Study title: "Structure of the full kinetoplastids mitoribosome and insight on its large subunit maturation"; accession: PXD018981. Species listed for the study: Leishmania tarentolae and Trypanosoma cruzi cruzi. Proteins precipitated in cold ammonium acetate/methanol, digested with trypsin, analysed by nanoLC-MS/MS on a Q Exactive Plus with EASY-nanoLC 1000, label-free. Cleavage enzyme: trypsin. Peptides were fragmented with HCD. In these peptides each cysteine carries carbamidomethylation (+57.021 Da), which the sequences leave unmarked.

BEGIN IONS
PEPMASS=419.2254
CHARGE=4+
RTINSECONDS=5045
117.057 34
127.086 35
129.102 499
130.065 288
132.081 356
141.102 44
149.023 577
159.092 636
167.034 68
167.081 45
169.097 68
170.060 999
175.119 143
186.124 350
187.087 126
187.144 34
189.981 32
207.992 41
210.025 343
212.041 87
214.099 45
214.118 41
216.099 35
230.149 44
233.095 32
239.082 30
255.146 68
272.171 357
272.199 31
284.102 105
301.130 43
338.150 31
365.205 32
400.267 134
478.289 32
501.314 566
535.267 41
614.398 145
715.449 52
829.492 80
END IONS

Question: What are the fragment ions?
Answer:
159.092  imm. W
501.314  y4
272.171  y2
614.398  y5
175.119  y1
400.267  y3
284.102  b2-NH3
829.492  y7
255.146  y2-NH3
715.449  y6
301.130  b2

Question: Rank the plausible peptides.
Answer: WNVGKEMNTLTKPR
Chance of being right: 99%
Also possible: nothing close